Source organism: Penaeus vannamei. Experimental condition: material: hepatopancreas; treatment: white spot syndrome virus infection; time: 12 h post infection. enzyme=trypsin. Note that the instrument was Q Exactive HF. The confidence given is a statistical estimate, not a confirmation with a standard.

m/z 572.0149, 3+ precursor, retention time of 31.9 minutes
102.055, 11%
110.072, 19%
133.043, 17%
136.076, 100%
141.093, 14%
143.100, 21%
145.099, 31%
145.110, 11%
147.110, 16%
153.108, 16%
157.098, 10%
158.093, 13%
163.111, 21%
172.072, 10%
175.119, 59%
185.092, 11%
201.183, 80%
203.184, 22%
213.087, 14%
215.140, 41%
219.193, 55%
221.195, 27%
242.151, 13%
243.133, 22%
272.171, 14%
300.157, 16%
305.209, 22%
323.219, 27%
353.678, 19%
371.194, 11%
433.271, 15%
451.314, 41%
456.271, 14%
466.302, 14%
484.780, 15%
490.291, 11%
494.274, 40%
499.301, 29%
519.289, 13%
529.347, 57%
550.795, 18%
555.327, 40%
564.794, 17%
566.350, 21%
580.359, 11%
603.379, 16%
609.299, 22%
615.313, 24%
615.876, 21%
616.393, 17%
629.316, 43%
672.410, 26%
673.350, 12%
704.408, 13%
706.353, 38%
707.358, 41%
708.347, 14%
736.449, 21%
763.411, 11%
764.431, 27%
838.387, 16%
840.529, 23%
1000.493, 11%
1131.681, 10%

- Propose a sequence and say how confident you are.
    LEGAIVAEK[iTRAQ8plex]PNIR - 0.90

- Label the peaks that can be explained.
  175.119 y1, 215.140 a2, 499.301 y4, 672.410 y9++, 243.133 b2, 736.449 y11++, 615.876 y8++, 566.350 y7++, 300.157 b3, 466.302 y5++, 158.093 y1-NH3, 102.055 immonium E, 371.194 b4, 1131.681 y7

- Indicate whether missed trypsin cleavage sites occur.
  Missed cleavages: none.

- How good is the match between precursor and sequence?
  Theoretical m/z = 572.0103, thus error = +8.0 ppm.

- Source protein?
  vesicle-fusing ATPase (C7M84_015803, A0A3R7PBU3), residues 113 to 125.